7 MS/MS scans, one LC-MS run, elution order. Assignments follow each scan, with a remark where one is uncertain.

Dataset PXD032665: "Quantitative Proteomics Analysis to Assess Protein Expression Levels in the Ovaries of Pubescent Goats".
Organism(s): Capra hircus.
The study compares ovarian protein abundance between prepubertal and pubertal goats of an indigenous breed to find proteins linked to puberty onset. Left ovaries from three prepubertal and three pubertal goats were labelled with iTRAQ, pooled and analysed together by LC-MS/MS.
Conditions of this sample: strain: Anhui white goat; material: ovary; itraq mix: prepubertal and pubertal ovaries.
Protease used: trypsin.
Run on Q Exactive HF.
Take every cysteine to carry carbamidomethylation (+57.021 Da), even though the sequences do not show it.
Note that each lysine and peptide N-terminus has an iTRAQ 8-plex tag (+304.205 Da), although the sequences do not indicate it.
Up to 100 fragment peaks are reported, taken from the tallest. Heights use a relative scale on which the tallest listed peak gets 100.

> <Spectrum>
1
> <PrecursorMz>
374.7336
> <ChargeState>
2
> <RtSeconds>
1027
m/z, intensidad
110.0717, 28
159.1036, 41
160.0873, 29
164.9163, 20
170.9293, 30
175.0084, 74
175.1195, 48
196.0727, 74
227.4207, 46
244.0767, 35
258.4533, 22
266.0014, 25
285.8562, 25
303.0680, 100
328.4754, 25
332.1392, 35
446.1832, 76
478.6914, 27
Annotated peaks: -
Leading candidate: unidentified
Precursor neutral mass: 747.453 Da

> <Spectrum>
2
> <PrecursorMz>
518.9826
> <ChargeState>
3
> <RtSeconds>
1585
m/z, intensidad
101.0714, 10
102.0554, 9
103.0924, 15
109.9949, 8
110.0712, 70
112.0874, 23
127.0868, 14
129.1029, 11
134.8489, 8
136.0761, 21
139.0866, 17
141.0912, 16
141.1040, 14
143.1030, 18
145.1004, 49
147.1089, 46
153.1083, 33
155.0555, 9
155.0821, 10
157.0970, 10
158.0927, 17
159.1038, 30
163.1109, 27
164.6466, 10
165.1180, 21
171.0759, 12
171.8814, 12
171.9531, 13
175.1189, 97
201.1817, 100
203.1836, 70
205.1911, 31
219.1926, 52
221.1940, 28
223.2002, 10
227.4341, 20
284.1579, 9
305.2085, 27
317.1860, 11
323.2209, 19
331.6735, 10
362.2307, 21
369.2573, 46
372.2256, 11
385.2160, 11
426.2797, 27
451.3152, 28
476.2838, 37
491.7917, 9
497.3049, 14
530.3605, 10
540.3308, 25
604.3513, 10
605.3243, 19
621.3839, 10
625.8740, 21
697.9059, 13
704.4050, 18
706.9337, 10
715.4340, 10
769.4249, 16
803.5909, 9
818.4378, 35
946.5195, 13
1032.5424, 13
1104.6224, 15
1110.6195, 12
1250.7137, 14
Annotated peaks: 175.12 [y1], 476.28 [y4], 605.32 [y5], 704.41 [y6], 818.44 [y7], 369.26 [b1^2], 426.28 [b2^2], 540.33 [b4^2], 158.09 [y1-17], 372.23 [y3-17], 1250.71 [b6-17], 625.87 [b6-17^2], 102.06 [imm. E], 112.09 [imm. R-17]
Leading candidate: KNVESTLR
Reliability: moderate
Precursor neutral mass: 1553.926 Da

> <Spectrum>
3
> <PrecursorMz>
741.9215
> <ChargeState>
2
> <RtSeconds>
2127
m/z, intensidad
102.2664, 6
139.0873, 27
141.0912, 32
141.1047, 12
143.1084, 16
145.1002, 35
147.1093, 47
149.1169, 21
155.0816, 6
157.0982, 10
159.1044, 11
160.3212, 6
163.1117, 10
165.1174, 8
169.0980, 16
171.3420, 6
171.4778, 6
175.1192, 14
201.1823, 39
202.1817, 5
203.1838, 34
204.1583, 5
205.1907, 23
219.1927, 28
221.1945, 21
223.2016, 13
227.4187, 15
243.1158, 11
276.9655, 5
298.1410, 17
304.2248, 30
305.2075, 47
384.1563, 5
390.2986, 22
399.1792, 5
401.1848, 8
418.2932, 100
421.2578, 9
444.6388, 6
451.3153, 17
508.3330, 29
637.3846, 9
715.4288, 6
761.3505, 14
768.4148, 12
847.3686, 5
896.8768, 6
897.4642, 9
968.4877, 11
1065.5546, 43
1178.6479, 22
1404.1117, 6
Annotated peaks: 451.32 [y1], 508.33 [y2], 637.38 [y3], 768.41 [y4], 897.46 [y5], 968.49 [y6], 1065.55 [y7], 418.29 [b1], 715.43 [b4], 390.30 [a1]
Leading candidate: LPAEMEGK
Reliability: very high
Modified residues: only the fixed ones; Precursor error: -6.0 ppm; Cleavages seen: 7 of 7; Precursor neutral mass: 1481.828 Da

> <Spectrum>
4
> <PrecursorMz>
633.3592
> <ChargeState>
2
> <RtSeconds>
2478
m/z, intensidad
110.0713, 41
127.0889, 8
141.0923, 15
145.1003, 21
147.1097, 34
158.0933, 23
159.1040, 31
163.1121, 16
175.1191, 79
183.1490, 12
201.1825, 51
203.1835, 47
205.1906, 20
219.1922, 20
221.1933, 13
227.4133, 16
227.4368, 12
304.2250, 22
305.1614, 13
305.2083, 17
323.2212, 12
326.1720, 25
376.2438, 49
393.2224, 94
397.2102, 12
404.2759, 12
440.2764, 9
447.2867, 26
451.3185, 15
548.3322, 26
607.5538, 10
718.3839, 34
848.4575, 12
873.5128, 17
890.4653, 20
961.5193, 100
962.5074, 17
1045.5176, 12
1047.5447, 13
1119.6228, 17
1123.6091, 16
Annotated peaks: 175.12 [y1], 393.22 [y3], 718.38 [y6], 890.47 [y8], 376.24 [b1], 447.29 [b2], 548.33 [b3], 873.51 [b6], 158.09 [y1-17], 305.16 [y2-17], 326.17 [int PLD]
Leading candidate: AATPLDAFR
Reliability: low
Precursor neutral mass: 1264.704 Da

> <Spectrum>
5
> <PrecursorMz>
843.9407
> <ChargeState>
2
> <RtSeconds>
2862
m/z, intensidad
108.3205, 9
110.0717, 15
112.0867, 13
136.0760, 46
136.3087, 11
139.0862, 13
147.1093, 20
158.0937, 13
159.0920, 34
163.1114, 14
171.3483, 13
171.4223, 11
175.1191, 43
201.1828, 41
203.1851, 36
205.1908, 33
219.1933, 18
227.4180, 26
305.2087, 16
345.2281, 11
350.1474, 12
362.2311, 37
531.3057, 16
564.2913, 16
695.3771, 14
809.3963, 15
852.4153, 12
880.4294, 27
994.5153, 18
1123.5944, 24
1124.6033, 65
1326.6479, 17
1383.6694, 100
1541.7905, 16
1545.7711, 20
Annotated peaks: 175.12 [y1], 345.23 [y3], 531.31 [y4], 1123.59 [y10], 362.23 [b1], 564.29 [b3], 809.40 [b6], 880.43 [b7], 158.09 [y1-17], 112.09 [imm. R-17], 136.08 [imm. Y], 159.09 [imm. W]
Leading candidate: GSDSSAALYWLGR
Reliability: high
Modified residues: only the fixed ones; Precursor error: -0.7 ppm; Cleavages seen: 7 of 12; Precursor neutral mass: 1685.867 Da

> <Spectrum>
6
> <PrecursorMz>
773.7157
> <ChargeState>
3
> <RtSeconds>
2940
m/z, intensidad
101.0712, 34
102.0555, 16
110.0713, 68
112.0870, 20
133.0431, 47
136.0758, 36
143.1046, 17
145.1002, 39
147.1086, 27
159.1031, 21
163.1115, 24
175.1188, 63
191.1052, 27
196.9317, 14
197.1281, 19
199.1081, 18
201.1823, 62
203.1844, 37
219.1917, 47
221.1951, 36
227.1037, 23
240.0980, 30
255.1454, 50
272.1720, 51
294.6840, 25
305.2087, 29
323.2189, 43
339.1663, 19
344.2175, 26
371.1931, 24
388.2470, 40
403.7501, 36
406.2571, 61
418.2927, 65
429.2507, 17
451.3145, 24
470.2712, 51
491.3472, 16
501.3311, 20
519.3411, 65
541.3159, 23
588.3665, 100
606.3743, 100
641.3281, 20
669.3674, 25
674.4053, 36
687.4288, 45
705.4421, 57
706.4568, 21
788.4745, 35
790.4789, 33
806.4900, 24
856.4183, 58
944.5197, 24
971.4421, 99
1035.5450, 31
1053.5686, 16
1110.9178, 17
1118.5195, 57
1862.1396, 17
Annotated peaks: -
Leading candidate: not identified
Precursor neutral mass: 2318.125 Da

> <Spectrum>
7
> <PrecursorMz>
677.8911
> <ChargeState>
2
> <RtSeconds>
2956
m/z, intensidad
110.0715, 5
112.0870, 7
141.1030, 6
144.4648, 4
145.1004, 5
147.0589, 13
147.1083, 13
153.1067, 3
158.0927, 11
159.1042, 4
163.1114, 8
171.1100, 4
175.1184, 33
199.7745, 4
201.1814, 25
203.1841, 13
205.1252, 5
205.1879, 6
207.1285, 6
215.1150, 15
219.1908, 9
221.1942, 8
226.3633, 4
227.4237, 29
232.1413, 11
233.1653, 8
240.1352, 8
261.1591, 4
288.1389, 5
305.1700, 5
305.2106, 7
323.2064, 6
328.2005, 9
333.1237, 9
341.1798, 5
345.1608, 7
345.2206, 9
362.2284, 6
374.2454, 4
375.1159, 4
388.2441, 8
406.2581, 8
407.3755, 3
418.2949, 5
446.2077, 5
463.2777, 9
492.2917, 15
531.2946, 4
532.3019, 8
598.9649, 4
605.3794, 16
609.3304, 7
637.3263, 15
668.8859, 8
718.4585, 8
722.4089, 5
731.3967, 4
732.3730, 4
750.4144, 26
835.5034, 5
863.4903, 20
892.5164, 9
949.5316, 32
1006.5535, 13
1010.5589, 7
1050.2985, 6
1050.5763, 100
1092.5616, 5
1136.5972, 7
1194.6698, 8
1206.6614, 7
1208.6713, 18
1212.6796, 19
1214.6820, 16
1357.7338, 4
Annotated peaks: 175.12 [y1], 232.14 [y2], 345.22 [y3], 492.29 [y4], 605.38 [y5], 750.41 [b4], 863.49 [b5], 1010.56 [b6], 158.09 [y1-17], 215.12 [y2-17], 328.20 [y3-17], 835.50 [a5], 668.89 [parent-18^2], 374.25 [int LFL], 112.09 [imm. R-17], 305.21 [cleaved tag]
Leading candidate: MISNLFLGR
Reliability: moderate
Precursor neutral mass: 1353.768 Da